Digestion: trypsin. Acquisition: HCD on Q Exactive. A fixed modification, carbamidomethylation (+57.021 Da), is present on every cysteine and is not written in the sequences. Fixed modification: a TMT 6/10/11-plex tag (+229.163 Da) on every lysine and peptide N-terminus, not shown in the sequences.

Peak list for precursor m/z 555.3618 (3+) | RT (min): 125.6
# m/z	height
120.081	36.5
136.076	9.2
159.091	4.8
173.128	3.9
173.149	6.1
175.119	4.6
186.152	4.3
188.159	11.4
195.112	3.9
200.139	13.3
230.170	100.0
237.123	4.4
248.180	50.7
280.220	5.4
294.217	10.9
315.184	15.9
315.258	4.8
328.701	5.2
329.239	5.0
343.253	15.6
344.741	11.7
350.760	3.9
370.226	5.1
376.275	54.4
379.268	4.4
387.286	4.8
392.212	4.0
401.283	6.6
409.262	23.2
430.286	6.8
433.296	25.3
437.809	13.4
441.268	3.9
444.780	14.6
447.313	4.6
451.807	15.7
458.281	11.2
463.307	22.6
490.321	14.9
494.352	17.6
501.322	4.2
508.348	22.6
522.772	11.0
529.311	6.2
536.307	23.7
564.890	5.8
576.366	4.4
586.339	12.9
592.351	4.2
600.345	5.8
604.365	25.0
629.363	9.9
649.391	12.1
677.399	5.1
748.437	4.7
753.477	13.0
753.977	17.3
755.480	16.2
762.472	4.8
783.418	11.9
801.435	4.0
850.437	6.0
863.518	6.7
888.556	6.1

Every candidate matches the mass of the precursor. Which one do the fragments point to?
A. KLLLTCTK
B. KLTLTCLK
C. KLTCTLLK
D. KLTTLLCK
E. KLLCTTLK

D, which is KLTTLLCK.

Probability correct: 0.99
Fragment matches: y1 376.28, y2 536.31, y3 649.39, y4 762.47, y5 863.52, b1²⁺ 294.22, b2²⁺ 350.76, b3²⁺ 401.28, b4²⁺ 451.81, b5²⁺ 508.35, b6²⁺ 564.89, intact tag 230.17